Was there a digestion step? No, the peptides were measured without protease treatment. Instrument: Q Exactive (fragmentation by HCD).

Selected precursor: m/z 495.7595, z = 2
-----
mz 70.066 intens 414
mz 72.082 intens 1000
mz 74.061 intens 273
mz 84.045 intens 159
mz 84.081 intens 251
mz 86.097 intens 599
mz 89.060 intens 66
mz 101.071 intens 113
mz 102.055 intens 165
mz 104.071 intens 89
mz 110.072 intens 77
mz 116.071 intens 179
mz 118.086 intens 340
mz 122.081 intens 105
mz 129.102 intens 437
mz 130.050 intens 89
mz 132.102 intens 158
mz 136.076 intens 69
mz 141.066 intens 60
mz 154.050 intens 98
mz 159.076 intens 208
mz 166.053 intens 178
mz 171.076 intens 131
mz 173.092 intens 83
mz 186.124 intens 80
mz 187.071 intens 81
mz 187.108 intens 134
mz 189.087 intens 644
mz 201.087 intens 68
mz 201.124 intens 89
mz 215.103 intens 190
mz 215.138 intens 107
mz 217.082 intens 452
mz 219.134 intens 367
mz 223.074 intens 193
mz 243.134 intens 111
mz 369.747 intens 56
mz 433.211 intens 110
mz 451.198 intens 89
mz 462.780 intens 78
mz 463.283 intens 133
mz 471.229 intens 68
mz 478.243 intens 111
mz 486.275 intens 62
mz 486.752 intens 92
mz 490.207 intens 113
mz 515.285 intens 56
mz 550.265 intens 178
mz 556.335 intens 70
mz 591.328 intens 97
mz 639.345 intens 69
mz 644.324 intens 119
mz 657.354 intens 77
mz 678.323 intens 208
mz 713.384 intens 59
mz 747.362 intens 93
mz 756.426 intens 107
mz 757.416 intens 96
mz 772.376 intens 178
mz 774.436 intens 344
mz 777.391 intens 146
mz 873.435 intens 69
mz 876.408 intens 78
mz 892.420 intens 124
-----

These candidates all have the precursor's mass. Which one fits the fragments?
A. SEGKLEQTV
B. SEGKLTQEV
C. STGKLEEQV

Which one? A, SEGKLEQTV.

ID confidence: almost certain, 99%
Identified fragments:
72.082 immonium V
74.061 immonium T
84.045 immonium E-H2O
84.081 immonium K-NH3
86.097 immonium L/I
101.071 immonium Q
102.055 immonium E
118.086 y1
159.076 int EG-CO
186.124 int GK
187.071 int EG
189.087 a2
201.124 y2-H2O
215.138 int LE-CO
217.082 b2
219.134 y2
243.134 int LE
486.752 p-H2O++
515.285 b5
644.324 b6
756.426 y7-H2O
757.416 y7-NH3
772.376 b7
774.436 y7
873.435 b8